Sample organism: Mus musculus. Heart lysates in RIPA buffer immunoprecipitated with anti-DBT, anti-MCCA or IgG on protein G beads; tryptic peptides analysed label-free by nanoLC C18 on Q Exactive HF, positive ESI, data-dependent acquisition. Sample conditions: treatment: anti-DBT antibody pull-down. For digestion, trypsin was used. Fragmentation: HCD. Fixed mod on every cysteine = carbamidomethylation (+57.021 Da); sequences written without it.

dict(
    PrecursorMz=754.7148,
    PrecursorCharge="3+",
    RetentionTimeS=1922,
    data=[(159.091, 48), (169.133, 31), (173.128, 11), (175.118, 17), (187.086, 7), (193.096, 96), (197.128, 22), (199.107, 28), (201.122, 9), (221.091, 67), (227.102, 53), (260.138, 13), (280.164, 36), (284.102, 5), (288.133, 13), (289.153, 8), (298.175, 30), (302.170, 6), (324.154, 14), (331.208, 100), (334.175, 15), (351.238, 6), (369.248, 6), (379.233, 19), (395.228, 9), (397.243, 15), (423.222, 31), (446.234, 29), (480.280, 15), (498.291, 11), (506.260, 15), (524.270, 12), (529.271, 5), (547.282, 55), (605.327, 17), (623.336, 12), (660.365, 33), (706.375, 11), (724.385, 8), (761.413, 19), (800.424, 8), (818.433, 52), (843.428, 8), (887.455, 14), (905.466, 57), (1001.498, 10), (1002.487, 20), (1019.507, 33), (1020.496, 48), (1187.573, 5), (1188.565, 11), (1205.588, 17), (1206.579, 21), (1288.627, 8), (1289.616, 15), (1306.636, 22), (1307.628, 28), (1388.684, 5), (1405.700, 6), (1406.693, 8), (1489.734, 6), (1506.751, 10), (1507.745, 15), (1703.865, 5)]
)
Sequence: GYLPEPVTVTWNSGTLTN[+0.9840]GVR (confidence 99%)
Modified residues: deamidation on N18
Chemical formula: C101H156N26O33
Theoretical neutral mass: 2261.1328 Da
Precursor mass error: -4.5 ppm
Bond coverage: 15 of 20
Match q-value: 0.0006
Measured neutral mass: 2261.123 Da
Fragment annotation: 159.091 [imm W] | 169.133 [int. PV-CO] | 173.128 [int. VT-CO] | 175.118 [y1] | 193.096 [a2] | 197.128 [int. PV] | 199.107 [int. PE-CO] | 201.122 [int. VT] | 221.091 [b2] | 227.102 [int. PE] | 260.138 [int. TW-CO] | 280.164 [int. PVT-H2O] | 288.133 [int. TW] | 298.175 [int. PVT] | 302.170 [int. TVT] | 324.154 [int. PEP] | 331.208 [y3] | 334.175 [b3] | 397.243 [int. PVTV] | 423.222 [int. PEPV] | 446.234 [y4] | 498.291 [int. PVTVT] | 524.270 [int. PEPVT] | 529.271 [y5-H2O] | 547.282 [y5] | 623.336 [int. PEPVTV] | 660.365 [y6] | 761.413 [y7] | 800.424 [y8-H2O] | 818.433 [y8] | 843.428 [y16-NH3++] | 887.455 [y9-H2O] | 905.466 [y9] | 1001.498 [y10-H2O] | 1002.487 [y10-NH3] | 1019.507 [y10] | 1187.573 [y11-H2O] | 1188.565 [y11-NH3] | 1205.588 [y11] | 1288.627 [y12-H2O] | 1289.616 [y12-NH3] | 1306.636 [y12] | 1388.684 [y13-NH3] | 1405.700 [y13] | 1406.693 [y13 13C] | 1489.734 [y14-NH3] | 1506.751 [y14] | 1507.745 [y14 13C]